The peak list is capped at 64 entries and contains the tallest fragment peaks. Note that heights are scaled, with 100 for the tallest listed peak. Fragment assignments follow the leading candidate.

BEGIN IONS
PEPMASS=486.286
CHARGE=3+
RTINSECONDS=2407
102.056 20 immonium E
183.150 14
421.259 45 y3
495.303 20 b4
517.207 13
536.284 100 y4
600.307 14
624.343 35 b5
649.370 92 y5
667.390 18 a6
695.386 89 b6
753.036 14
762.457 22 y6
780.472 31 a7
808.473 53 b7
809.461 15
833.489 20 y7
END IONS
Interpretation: RPQLEALLDFVR
Match confidence: near certain, 99%
Could also be: none found
Modified residues: none
Elemental formula: C66H109N19O18
Theoretical neutral mass: 1455.8198 Da
Explained intensity: 89%
Bond coverage: 6 of 11
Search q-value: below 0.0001
From protein: Transposase (C3Y92_20250, A0A4P6HRV7)
Protein positions: 42-53
Order taken from the database: R1-L4, F10-R12

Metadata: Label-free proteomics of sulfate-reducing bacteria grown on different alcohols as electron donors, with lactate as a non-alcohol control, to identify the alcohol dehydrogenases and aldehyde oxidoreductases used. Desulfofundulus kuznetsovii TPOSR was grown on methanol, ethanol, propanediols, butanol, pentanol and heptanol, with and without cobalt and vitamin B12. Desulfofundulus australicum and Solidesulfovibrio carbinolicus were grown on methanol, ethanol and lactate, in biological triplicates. The protease here was trypsin. For these measurements the instrument was Orbitrap Exploris 480 and fragmentation was done by HCD.